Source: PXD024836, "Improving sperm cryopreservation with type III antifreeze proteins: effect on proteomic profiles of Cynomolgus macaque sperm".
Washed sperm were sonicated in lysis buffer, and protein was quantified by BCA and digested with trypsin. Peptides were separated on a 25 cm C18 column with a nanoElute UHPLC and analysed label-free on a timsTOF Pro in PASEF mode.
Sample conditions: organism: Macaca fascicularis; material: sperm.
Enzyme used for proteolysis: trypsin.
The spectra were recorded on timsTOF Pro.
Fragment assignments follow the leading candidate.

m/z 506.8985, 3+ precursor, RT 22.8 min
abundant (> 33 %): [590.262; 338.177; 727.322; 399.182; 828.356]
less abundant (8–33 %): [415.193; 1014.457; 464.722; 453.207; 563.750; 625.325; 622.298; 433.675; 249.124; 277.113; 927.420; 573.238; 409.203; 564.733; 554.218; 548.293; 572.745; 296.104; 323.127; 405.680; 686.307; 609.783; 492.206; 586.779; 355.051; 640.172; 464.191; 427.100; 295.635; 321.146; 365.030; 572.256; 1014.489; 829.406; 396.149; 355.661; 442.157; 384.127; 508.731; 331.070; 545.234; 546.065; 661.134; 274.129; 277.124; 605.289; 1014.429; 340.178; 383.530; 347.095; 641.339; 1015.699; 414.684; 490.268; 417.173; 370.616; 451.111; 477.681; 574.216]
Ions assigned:
y2	338.18
y3	453.21
y4	590.26
y4++	295.64
y5	727.32
y6	828.36
y6++	414.68
y7	927.42
y8	1014.49
y9++	572.26
y11++	686.31
b2	277.11
y2-NH3	321.15
y4-NH3	573.24
y6-H2O++	405.68
y9-NH3++	563.75
a2	249.12
Interpretation: FEVESVTHHDYR
How sure: 99%
PTMs: none
Chemical formula: C67H95N19O22
Calculated monoisotopic mass: 1517.6899 Da
Intensity explained: 42%
Backbone bonds with an ion: 10 of 11
Peptide ends: one end was not made by the enzyme
Order not shown by the fragments: Y11-R12